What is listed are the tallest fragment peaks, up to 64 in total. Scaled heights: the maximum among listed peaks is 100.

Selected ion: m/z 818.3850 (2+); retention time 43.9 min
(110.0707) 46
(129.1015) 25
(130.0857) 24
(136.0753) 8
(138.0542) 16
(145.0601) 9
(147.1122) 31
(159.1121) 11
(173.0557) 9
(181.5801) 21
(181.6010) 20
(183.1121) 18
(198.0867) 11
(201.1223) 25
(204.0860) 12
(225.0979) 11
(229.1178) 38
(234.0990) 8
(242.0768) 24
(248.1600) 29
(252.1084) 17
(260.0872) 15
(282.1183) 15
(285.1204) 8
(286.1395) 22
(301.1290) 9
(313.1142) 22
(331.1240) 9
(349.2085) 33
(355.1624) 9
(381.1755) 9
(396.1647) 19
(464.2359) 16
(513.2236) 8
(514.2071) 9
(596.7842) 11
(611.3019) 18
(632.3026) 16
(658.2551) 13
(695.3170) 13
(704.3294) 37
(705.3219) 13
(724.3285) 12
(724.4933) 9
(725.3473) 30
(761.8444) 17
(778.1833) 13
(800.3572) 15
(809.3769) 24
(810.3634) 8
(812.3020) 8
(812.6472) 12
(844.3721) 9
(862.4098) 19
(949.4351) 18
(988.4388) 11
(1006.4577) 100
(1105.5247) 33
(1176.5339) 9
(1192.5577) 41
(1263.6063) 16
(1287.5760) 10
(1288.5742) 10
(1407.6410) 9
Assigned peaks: 1006.4577 [y9], 110.0707 [immonium H], 1192.5577 [y11], 229.1178 [b2], 704.3294 [y14 2+], 1105.5247 [y10], 349.2085 [y3], 147.1122 [y1], 725.3473 [y6], 248.1600 [y2], 129.1015 [y1-H2O], 201.1223 [a2], 242.0768 [int DGS-H2O], 130.0857 [y1-NH3], 809.3769 [prec-H2O 2+], 286.1395 [b3], 862.4098 [y7], 396.1647 [int GSHN], 611.3019 [y5], 949.4351 [y8], 761.8444 [y15 2+], 252.1084 [int HN], 464.2359 [y4], 632.3026 [y12 2+], 1263.6063 [y12], 260.0872 [int DGS], 282.1183 [int GSH], 695.3170 [y14-H2O 2+], 225.0979 [int SH], 988.4388 [y9-H2O], 596.7842 [y11 2+], 1288.5742 [b13 isotope], 1287.5760 [b13], 355.1624 [b4-H2O], 514.2071 [int HNFD], 1407.6410 [y14], 331.1240 [int DGSA], 145.0601 [int GS], 173.0557 [int DG], 513.2236 [b6-H2O]
Proposed peptide: LDGSASVGSHNFDTTK - secure
Modified residues: none
Elemental formula: C68H106N20O27
Monoisotopic mass: 1634.7536 Da
Mass error: +1.1 ppm
Bonds covered: 15 of 15
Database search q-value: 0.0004
Protein: Collagen alpha-1(VI) chain (COL6A1, P12109)
Precursor neutral mass: 1634.755 Da
Cleavage: one end was not made by the enzyme

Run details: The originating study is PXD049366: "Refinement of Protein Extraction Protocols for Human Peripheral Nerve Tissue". The sample is from Homo sapiens. Experimental condition: material: sural nerve tissue, fresh frozen; extract: RIPA buffer then 8 M urea, Bullet Blender; dose: 10000 µg tissue. enzyme=trypsin. Instrument used: Orbitrap Eclipse. Fragmentation used: HCD.